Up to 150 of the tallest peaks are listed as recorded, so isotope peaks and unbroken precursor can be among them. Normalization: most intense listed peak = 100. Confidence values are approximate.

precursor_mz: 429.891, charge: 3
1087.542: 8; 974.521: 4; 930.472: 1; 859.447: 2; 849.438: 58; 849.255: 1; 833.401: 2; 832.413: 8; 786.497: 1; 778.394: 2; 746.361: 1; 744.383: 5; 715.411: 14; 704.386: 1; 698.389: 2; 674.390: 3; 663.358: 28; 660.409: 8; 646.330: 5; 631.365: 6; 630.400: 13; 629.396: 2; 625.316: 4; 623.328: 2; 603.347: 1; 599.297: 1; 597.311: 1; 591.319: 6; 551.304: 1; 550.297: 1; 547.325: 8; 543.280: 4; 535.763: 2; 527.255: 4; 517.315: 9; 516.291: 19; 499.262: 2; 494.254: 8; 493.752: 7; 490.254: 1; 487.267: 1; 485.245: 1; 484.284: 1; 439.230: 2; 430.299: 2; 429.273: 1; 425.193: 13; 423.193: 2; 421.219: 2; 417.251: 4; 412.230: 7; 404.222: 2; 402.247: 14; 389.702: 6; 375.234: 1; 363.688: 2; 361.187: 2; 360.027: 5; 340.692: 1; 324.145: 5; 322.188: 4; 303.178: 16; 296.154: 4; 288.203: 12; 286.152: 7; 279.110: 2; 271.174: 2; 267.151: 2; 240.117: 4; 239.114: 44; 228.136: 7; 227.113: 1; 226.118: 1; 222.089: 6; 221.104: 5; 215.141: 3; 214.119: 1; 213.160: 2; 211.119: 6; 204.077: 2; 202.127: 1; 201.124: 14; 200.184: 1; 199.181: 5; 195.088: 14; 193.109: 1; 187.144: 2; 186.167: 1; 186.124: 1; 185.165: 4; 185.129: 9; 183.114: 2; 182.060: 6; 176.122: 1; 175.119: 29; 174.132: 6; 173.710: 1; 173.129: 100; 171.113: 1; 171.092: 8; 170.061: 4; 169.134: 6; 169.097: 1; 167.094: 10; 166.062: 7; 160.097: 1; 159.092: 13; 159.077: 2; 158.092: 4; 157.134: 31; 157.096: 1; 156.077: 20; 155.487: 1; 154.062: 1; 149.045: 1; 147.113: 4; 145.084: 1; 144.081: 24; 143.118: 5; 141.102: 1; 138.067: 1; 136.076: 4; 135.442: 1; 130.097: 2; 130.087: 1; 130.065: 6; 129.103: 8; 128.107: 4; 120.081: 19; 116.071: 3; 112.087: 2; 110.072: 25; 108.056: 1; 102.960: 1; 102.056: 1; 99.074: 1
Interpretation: SLTHWFNVQR
Confidence: 99%
Chemical formula: C59H86N18O15; Monoisotopic mass: 1286.6520 Da; Matched intensity: 57%; Bond coverage: 8 of 9; Measured neutral mass: 1286.651 Da
Marked peaks:
175.12	y1
303.18	y2
402.25	y3
516.29	y4
663.36	y5
849.44	y6
493.75	y7²⁺
1087.54	y8
201.12	b2
439.23	b4
625.32	b5
158.09	y1-NH3
286.15	y2-NH3
499.26	y4-NH3
646.33	y5-NH3
832.41	y6-NH3
535.76	y8-NH3²⁺
183.11	b2-H2O
421.22	b4-H2O
173.13	a2
597.31	a5
186.12	NV-CO internal
187.14	LT-CO internal
211.12	TH-CO internal
214.12	NV internal
215.14	LT internal
221.10	TH-H2O internal
228.14	VQ internal
239.11	TH internal
296.15	HW-CO internal
324.15	HW internal
361.19	FNV internal
425.19	THW internal
110.07	imm H
112.09	imm R-NH3
120.08	imm F
159.09	imm W
160.10	imm W M+1
174.13	a2 M+1
176.12	y1 M+1
202.13	b2 M+1
240.12	TH internal M+1
494.25	y7²⁺ M+1

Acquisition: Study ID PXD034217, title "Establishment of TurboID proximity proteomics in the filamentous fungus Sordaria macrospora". Biological source: Sordaria macrospora. Conditions of this sample: material: mycelium; medium: Sordaria Westergaard's medium with 50 nM biotin and 40 mg/L arginine; time: 4 days growth; treatment: biotin boost 10 µM, 30 min; extract: biotin affinity purification (Strep-Tactin). The protein sample was treated with trypsin for digestion. The instrument in this experiment was Q Exactive HF. Fragment peaks have been charge-reduced to 1+ wherever their charge could be determined.